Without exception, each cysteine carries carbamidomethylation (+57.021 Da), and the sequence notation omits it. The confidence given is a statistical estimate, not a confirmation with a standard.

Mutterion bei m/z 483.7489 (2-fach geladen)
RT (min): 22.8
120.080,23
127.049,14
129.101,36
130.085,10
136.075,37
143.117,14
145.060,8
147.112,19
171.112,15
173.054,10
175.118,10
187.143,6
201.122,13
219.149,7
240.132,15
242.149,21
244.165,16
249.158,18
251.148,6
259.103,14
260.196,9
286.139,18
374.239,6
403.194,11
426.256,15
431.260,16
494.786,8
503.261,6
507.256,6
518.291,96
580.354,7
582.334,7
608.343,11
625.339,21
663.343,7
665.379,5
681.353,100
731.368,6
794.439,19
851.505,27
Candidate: GDLYSGNLK
Posterior probability: 99%
Modified residues: none | Precursor error: +1.5 ppm | Share of listed intensity explained: 57% | Bond coverage: 7 of 8 | Observed mass: 965.483 Da | Residues the ladder does not order: G1-D2
Matched peaks:
  147.11 y1
  260.20 y2
  374.24 y3
  431.26 y4
  518.29 y5
  681.35 y6
  794.44 y7
  173.05 b2
  286.14 b3
  129.10 y1-H2O
  130.09 y1-NH3
  663.34 y6-H2O
  145.06 a2
  259.10 SGN internal
  136.08 immonium Y

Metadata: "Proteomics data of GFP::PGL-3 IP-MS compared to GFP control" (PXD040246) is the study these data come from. The sample material stems from Caenorhabditis elegans. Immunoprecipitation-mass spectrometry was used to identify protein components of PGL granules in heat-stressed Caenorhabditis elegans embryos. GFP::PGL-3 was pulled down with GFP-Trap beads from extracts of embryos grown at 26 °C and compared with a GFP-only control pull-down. Conditions of this sample: material: embryos; treatment: heat stress (26 °C); extract: GFP-Trap immunoprecipitation. Proteolytic enzyme: trypsin. Instrument: Orbitrap Exploris 480 (fragmentation by HCD).